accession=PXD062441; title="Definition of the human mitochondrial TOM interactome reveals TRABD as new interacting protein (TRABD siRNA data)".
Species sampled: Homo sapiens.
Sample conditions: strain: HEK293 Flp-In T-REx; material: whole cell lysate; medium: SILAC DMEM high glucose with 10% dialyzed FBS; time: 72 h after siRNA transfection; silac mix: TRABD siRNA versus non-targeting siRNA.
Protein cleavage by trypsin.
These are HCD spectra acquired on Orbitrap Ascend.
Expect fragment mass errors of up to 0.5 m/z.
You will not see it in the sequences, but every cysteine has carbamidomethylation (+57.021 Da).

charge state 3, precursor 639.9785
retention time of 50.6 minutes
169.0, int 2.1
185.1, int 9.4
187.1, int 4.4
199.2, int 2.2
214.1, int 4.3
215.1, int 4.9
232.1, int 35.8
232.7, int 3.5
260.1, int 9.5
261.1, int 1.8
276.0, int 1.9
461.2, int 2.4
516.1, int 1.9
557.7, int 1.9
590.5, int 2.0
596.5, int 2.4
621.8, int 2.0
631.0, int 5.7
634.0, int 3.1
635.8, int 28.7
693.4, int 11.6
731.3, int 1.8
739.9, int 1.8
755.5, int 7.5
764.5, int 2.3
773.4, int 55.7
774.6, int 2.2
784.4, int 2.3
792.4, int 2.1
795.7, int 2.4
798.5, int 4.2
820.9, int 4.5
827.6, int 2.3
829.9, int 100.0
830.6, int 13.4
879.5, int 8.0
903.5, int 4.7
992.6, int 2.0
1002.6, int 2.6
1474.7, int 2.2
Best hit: CVICDSYVR(+10.01)PCTLVR(+10.01)
Certainty: very strong
Modifications: a heavy SILAC label on R9 and a heavy SILAC label on R15
Intensity explained: 82%
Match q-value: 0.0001
Fragment assignments: y1 (185.1), y3²⁺ (199.2), y6 (755.5), y7²⁺ (461.2), y10²⁺ (635.8), y11²⁺ (693.4), y12²⁺ (773.4), y13²⁺ (829.9), y14²⁺ (879.5), b2 (260.1), b3²⁺ (187.1), b10²⁺ (631.0), y7-H2O (903.5), y8-H2O (1002.6), y12-H2O²⁺ (764.5), y13-H2O²⁺ (820.9), a2 (232.1), prec-H2O³⁺ (634.0)